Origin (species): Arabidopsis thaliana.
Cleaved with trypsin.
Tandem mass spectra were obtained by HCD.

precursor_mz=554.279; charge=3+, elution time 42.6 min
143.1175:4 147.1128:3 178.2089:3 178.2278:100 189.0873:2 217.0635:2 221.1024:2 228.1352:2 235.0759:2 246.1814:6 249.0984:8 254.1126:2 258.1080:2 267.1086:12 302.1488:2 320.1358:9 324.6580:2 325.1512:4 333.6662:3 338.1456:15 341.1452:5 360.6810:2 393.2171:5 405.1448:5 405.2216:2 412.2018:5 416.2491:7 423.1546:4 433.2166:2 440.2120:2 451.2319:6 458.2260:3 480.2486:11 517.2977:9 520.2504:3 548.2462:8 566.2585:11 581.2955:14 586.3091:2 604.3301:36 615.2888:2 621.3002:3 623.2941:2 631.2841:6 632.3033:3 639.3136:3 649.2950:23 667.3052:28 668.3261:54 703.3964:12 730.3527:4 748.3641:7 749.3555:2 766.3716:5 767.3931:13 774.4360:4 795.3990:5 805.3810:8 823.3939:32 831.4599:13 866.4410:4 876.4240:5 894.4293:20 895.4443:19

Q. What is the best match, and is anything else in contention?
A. EHALDTVGAVSTSM(ox)VK (99%)

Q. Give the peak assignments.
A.
- 147.1128: y1
- 246.1814: y2
- 393.2171: y3
- 480.2486: y4
- 581.2955: y5
- 668.3261: y6
- 767.3931: y7
- 895.4443: y9
- 267.1086: b2
- 338.1456: b3
- 451.2319: b4
- 566.2585: b5
- 667.3052: b6
- 766.3716: b7
- 823.3939: b8
- 412.2018: b8^2
- 894.4293: b9
- 416.2491: y4-64
- 517.2977: y5-64
- 604.3301: y6-64
- 703.3964: y7-64
- 774.4360: y8-64
- 831.4599: y9-64
- 249.0984: b2-18
- 320.1358: b3-18
- 433.2166: b4-18
- 548.2462: b5-18
- 649.2950: b6-18
- 325.1512: b6-18^2
- 748.3641: b7-18
- 805.3810: b8-18
- 876.4240: b9-18
- 639.3136: a6
- 795.3990: a8
- 866.4410: a9
- 189.0873: internal-ST
- 217.0635: internal-SM(ox)-18
- 228.1352: internal-VGA
- 235.0759: internal-SM(ox)
- 423.1546: internal-STSM(ox)

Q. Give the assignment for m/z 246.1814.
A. The ion observed at m/z 246.1814 is y2. It represents the last 2 residues (VK), charge 1+.

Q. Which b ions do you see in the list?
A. b2, b3, b4, b5, b6, b7, b8 and b9.

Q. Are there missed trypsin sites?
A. Zero missed sites.